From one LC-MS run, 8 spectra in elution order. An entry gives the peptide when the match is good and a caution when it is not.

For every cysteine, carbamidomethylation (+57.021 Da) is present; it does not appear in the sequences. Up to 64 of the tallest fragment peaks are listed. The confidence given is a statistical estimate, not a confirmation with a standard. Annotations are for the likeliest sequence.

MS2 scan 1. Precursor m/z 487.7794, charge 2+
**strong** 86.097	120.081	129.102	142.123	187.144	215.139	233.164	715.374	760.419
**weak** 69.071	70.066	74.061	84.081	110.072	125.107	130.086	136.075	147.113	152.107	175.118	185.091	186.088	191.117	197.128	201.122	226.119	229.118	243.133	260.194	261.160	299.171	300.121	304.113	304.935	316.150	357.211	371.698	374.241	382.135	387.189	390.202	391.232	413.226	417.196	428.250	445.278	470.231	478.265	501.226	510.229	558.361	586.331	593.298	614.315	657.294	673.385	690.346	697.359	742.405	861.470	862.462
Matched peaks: 74.061 imm. T; 84.081 imm. K-NH3; 86.097 imm. L/I; 129.102 y(1)-H2O+; 130.086 y(1)-NH3+; 147.113 y(1)+; 186.088 int(AN); 187.144 a(2)+; 197.128 b(2)-H2O+; 201.122 int(DI-CO); 215.139 b(2)+; 229.118 int(DI); 260.194 y(2)+; 299.171 int(IAN); 304.113 int(TSD); 316.150 int(SDI); 357.211 y(3)-NH3+; 374.241 y(3)+; 387.189 int(SDIA); 417.196 b(4)+; 428.250 y(4)-NH3+; 445.278 y(4)+; 558.361 y(5)+; 673.385 y(6)+; 697.359 b(7)-H2O+; 742.405 y(7)-H2O+; 760.419 y(7)+; 861.470 y(8)+
Putative IDs: {"ITSDIANLK": 0.75}

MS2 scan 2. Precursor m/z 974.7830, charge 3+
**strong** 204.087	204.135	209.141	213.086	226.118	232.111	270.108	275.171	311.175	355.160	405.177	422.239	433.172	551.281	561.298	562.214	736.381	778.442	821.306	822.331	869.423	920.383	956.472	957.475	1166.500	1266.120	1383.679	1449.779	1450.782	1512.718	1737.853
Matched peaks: 204.135 y(2)+; 270.108 int(PDG); 275.171 y(3)+; 355.160 int(PQE); 405.177 int(EFAG); 422.239 y(4)+; 433.172 int(PDGY); 551.281 y(5)+; 562.214 int(PDGYE); 778.442 y(7)+; 821.306 b(7)+; 869.423 y(16)++; 920.383 b(8)+; 1166.500 b(10)-H2O+; 1383.679 y(13)+; 1512.718 y(14)+; 1737.853 y(16)+
Putative IDs: {"VPDGYECVYTPQEGGDNYVKVEFAGK as its M+1 isotope": 0.90}
Mods: only the fixed ones
Theoretical neutral mass: 2920.3225 Da

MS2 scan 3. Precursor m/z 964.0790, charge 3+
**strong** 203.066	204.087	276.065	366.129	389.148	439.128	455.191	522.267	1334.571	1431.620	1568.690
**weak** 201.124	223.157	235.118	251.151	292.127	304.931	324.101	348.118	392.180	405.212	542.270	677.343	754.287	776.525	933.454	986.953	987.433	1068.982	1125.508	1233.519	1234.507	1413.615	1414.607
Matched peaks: 203.066 b(2)+; 223.157 int(LH-CO); 235.118 int(HP); 251.151 int(LH); 276.065 int(CD); 292.127 int(YQ); 324.101 int(YC); 348.118 b(3)-H2O+; 366.129 b(3)+; 389.148 int(CDL); 392.180 int(DLY); 405.212 int(YQL); 439.128 int(DYC); 455.191 int(YYQ); 522.267 y(4)+; 542.270 int(YQLH); 986.953 y(16)++; 1233.519 y(10)+; 1334.571 y(11)+; 1413.615 y(12)-H2O+; 1414.607 y(12)-H2O+ isotope; 1431.620 y(12)+; 1568.690 y(13)+
Putative IDs: {"SDYCDLYYQLHPTGTCYTESPYR as its M+1 isotope": 0.70, "SDYCDLYYQ(deam)LHPTGTCYTESPYR": 0.15}

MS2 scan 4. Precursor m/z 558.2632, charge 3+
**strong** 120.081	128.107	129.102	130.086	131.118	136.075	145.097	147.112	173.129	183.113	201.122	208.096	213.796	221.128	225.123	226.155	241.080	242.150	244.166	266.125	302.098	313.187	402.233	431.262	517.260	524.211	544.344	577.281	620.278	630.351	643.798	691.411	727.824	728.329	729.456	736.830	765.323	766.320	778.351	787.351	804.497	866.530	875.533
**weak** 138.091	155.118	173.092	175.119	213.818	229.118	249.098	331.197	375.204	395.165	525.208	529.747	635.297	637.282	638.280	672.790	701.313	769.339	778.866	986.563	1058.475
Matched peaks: 120.081 imm. F; 129.102 y(1)-H2O+; 130.086 y(1)-NH3+; 145.097 int(TA-CO); 147.112 y(1)+; 173.092 int(TA); 173.129 a(2)+; 183.113 b(2)-H2O+; 201.122 b(2)+; 226.155 y(2)-H2O+; 229.118 int(DL); 244.166 y(2)+; 302.098 int(ADD); 313.187 y(3)-H2O+; 331.197 y(3)+; 402.233 y(4)+; 517.260 y(5)+; 529.747 y(9)++; 577.281 y(10)-H2O++; 630.351 y(6)+; 643.798 y(11)++; 701.313 y(12)++; 727.824 y(13)-H2O++; 728.329 y(13)-H2O++ isotope; 736.830 y(13)++; 778.351 y(14)-H2O++; 787.351 y(14)++; 1058.475 y(9)+
Putative IDs: {"VTADDLFKDIDASPK, carrying a calcium ion in place of two protons (+37.947 Da) at an undetermined site": 0.90}

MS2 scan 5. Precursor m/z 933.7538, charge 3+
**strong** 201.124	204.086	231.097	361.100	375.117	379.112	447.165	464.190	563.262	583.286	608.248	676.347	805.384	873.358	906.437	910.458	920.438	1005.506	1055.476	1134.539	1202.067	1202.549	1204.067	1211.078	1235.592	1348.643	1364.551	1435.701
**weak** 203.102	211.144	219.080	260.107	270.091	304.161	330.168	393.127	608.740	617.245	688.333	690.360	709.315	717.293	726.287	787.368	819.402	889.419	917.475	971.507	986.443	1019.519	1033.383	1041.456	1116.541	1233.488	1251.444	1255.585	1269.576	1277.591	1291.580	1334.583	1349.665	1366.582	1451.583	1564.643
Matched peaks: no ion series assigned
Putative IDs: unidentified

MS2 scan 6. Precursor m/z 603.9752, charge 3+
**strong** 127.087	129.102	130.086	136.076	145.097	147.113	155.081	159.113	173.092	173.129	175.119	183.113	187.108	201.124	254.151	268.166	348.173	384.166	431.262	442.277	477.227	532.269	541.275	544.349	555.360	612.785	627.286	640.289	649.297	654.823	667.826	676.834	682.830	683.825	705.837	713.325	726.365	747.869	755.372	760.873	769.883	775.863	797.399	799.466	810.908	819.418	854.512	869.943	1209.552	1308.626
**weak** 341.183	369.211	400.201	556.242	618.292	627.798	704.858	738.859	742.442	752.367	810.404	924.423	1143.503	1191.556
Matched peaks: 129.102 y(1)-H2O+; 130.086 y(1)-NH3+; 145.097 a(2)+; 147.113 y(1)+; 155.081 b(2)-H2O+; 173.092 b(2)+; 254.151 b(3)-H2O+; 341.183 b(4)-H2O+; 369.211 int(GPTL); 431.262 y(4)+; 544.349 y(5)+; 618.292 y(12)-H2O++; 667.826 y(13)-H2O++; 676.834 y(13)++; 726.365 y(14)++; 742.442 y(7)+; 760.873 y(15)-H2O++; 769.883 y(15)++; 799.466 y(8)+; 810.404 y(16)-H2O++; 810.908 y(16)-NH3++; 819.418 y(16)++; 869.943 y(17)++
Putative IDs: {"ATVSVVGDIMGPTLGNLK and a calcium ion in place of two protons (+37.947 Da), position not fixed by the fragments": 0.90}

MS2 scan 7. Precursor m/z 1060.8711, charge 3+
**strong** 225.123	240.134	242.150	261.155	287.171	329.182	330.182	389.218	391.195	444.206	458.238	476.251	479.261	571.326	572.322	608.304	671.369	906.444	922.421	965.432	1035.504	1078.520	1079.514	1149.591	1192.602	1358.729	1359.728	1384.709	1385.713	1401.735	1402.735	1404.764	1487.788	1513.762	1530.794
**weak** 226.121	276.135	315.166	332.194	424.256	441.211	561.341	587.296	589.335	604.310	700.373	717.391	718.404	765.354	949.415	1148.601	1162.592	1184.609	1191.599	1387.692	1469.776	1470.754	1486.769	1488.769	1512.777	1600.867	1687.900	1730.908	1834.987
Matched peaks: 240.134 y(4)++; 261.155 y(2)+; 287.171 a(4)+; 315.166 b(4)+; 332.194 y(3)+; 444.206 b(5)+; 479.261 y(4)+; 608.304 y(5)+; 671.369 b(7)+; 1162.592 b(22)++
Putative IDs: {"TGGVEKVESMLTLNSANHDVLQFVEFANK as its M+3 isotope": 0.85}
Mods: none
Theoretical neutral mass: 3176.5812 Da

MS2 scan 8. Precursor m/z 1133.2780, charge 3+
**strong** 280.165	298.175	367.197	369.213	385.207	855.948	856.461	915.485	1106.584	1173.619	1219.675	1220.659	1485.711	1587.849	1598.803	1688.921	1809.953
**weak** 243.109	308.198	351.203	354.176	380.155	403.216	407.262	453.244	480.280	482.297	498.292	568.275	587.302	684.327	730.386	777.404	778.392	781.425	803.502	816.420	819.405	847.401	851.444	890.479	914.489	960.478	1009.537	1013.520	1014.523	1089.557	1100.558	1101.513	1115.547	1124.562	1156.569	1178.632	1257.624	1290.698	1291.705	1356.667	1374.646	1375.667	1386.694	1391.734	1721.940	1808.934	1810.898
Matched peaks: 280.165 int(PVT-H2O); 298.175 int(PVT); 308.198 int(PLP); 367.197 b(4)-NH3+; 369.213 int(PVTA); 407.262 int(PLPV); 482.297 int(PVTAL); 568.275 b(6)-H2O+; 851.444 y(8)+; 1009.537 y(10)+; 1089.557 y(11)-NH3+; 1106.584 y(11)+; 1219.675 y(12)+; 1257.624 b(12)+; 1290.698 y(13)+; 1291.705 y(13)+ isotope; 1356.667 b(13)+; 1391.734 y(14)+; 1485.711 b(14)+; 1587.849 y(16)+; 1598.803 b(15)+; 1808.934 b(17)+
Putative IDs: {"LNVGDSPSVKMEVELPLPVTALPGTATANAYIK as its M+2 isotope": 0.90}
Mods: none
Theoretical neutral mass: 3394.8058 Da

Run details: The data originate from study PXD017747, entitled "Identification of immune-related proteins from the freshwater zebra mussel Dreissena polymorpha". Taxonomy: Dreissena polymorpha. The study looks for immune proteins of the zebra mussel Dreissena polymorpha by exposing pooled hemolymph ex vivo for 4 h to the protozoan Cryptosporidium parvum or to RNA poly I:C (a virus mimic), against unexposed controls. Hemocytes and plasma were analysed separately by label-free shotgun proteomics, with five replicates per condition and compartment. The digestion used trypsin. Note that the instrument was Q Exactive HF.